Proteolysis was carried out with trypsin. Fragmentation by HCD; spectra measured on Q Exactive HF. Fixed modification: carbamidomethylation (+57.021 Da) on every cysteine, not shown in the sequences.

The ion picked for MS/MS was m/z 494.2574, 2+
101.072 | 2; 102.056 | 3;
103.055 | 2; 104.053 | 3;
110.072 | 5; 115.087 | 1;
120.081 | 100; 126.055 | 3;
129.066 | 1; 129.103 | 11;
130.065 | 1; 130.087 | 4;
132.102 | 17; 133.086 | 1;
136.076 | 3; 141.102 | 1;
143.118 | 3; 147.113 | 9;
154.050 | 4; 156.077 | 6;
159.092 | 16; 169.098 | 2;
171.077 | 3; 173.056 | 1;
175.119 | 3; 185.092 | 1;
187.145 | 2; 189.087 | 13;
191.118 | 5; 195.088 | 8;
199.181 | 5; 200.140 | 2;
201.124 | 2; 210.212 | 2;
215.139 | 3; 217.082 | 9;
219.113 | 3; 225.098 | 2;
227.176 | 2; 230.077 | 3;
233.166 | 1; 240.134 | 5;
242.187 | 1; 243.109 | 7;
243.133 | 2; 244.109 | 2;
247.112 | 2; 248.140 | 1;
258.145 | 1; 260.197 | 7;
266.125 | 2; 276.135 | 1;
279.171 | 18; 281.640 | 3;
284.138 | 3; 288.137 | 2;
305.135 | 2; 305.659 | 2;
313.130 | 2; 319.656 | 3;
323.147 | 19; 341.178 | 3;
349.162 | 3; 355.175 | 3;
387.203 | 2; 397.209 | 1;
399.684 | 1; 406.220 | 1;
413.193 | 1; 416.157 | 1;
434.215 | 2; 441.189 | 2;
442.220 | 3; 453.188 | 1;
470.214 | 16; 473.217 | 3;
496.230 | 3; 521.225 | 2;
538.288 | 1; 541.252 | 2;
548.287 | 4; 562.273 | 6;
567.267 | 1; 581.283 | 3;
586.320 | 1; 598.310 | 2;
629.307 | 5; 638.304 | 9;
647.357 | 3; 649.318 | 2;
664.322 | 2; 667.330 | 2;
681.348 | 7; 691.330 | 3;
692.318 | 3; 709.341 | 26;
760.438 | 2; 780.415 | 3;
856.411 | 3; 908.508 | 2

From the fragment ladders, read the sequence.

At charge 2+, a precursor m/z of 494.2574 gives a neutral mass of 986.500 Da.

The b series is read from the N-terminus and starts from a proton (1.007):
b2 195.088: +194.081 = a gap (could be G + H, in either order)
b3 323.147: +128.059 = Q
b4 470.214: +147.067 = F
b5 567.267: +97.053 = P
b6 638.304: +71.037 = A
b7 709.341: +71.037 = A
b8 856.411: +147.070 = F
From: last b ion; to: whole peptide (MH+ - H2O); difference: 113.09 = L/I

From these steps alone: {194.081}QFPAAFL. Mass does not tell L from I, so L stands for either.

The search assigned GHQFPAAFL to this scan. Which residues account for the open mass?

GH accounts for the 194.081 gap (calc. 194.080).
Calculated mass 986.497 Da; observed 986.500 Da.

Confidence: 99%
Fragment annotation: Imm-Q (101.072), Imm-H (110.072), Imm-F (120.081), y1 (132.102), PA-CO internal (141.102), PA internal (169.098), AF-CO internal (191.118), b2 (195.088), AF internal (219.113), PAA internal (240.134), QF-CO internal (248.140), HQ internal (266.125), QF internal (276.135), y2 (279.171), b5++ (284.138), b3-H2O (305.135), b6++ (319.656), b3 (323.147), b7++ (355.175), FPAA internal (387.203), HQF internal (413.193), a4 (442.220), b4-NH3 (453.188), b4 (470.214), b5 (567.267), b6 (638.304), a7 (681.348), b7-H2O (691.330), b7-NH3 (692.318), b7 (709.341), b8 (856.411)